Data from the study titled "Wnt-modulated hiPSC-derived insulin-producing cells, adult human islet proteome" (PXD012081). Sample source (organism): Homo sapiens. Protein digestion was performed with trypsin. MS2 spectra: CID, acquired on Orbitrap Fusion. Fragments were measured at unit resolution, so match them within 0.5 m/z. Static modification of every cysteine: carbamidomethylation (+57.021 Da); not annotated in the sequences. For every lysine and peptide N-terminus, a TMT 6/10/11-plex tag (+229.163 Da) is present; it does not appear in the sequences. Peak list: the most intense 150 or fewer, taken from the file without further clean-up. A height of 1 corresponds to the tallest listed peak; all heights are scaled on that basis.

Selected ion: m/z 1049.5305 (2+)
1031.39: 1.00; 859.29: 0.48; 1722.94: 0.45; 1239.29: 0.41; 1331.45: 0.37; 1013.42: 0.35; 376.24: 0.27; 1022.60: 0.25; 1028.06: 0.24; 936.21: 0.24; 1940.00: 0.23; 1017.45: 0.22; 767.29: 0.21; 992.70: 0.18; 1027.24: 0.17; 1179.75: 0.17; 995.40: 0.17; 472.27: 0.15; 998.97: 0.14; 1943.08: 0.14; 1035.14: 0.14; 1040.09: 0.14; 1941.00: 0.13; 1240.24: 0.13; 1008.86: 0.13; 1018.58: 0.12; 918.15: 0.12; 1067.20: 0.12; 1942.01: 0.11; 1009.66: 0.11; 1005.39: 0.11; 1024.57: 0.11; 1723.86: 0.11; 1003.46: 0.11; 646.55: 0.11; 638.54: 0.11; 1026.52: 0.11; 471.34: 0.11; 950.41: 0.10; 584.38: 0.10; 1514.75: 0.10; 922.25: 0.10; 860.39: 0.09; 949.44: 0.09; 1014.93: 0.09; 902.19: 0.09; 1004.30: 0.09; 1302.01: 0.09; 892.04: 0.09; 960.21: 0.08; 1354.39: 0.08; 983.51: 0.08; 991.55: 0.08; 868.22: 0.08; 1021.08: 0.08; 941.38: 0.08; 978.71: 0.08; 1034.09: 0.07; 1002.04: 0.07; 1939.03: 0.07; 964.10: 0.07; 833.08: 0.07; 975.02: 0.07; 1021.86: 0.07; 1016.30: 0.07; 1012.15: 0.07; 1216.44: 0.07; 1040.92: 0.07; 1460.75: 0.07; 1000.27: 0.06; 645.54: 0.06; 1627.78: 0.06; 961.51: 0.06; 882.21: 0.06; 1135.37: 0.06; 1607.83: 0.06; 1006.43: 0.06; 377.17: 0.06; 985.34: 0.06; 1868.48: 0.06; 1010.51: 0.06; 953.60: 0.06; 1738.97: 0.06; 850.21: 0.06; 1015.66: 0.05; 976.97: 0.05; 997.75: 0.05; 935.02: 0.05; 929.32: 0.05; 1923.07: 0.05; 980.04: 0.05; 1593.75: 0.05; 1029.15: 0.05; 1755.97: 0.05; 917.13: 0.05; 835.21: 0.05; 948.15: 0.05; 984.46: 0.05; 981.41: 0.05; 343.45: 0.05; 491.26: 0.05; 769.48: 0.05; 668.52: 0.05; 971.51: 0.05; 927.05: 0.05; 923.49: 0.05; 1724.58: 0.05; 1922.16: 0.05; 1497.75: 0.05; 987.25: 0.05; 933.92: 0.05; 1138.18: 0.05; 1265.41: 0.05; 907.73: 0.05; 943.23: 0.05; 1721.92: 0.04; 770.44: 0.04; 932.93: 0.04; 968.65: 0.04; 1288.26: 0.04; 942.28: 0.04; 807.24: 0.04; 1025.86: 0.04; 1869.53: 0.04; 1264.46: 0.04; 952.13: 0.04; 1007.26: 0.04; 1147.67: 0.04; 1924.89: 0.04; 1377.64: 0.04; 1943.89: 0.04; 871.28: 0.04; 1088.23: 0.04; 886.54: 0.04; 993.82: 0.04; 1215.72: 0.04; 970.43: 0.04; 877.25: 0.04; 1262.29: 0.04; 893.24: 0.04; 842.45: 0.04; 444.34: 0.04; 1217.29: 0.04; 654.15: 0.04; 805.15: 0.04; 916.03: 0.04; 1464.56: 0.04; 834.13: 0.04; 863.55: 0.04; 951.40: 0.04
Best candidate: LQLCDTAGQDEFDK (prob. 99%)
Precursor error: +0.5 ppm | Explained intensity: 34% | Bonds covered: 11 of 13 | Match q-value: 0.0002 | From protein: Rho-related GTP-binding protein RhoU (RHOU, Q7L0Q8) | Position in protein: 99-112 | Observed mass: 2097.046 Da | Residues the ladder does not order: L1-Q2, G8-Q9
Fragment annotation:
376.24	y1
377.17	y1 isotope
471.34	b2
491.26	y2
584.38	b3
767.29	y4
859.29	b5
860.39	b5 isotope
882.21	y5
943.23	b6-NH3
960.21	b6
1013.42	b7-H2O
1031.39	b7
1067.20	y7
1216.44	b9
1217.29	b9 isotope
1239.29	y9
1240.24	y9 isotope
1331.45	b10
1354.39	y10
1460.75	b11
1514.75	y11
1722.94	b13
1723.86	b13 isotope